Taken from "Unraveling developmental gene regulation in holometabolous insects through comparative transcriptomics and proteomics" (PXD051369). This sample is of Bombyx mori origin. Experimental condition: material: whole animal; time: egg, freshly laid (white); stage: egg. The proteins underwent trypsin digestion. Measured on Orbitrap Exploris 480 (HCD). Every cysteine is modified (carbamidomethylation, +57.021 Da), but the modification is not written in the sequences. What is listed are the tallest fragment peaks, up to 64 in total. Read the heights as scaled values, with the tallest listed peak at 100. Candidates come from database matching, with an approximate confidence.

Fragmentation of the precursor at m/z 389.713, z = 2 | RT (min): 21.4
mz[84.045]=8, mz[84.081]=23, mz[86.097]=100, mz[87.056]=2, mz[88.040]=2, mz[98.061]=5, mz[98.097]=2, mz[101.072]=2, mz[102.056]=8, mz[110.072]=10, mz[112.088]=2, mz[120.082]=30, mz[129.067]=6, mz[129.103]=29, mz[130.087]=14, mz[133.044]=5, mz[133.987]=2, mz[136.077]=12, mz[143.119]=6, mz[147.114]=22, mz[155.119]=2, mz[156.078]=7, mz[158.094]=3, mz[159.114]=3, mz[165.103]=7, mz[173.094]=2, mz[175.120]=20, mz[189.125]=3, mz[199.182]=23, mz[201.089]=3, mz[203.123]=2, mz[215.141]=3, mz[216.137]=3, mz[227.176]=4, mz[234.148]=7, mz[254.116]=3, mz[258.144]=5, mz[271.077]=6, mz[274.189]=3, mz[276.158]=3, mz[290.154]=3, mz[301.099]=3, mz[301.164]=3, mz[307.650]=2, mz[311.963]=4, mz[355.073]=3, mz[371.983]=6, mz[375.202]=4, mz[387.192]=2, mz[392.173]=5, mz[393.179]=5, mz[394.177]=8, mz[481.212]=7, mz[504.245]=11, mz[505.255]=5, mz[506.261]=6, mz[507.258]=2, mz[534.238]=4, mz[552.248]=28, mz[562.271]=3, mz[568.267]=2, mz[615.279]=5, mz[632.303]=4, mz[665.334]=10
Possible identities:
1. IIASCSK (high)
Modifications: only the fixed ones
Formula: C32H59N9O11S
Theoretical neutral mass: 777.4055 Da
Share of listed intensity explained: 54%
Bond coverage: 6 of 6
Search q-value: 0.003
Source protein: ribose-5-phosphate isomerase (110384695, A0A8R2AI06)
Location: 109-115
Taxon: Bombyx mori
Observed mass: 777.411 Da
Peaks accounted for: imm. K-NH3 (84.081); imm. L/I (86.097); y1-H2O (129.103); y1-NH3 (130.087); imm. C(cam) (133.044); y1 (147.114); a2 (199.182); y2-H2O (216.137); b2 (227.176); y2 (234.148); y3 (394.177); y4 (481.212); y5-H2O (534.238); y5 (552.248); b6 (632.303); y6 (665.334)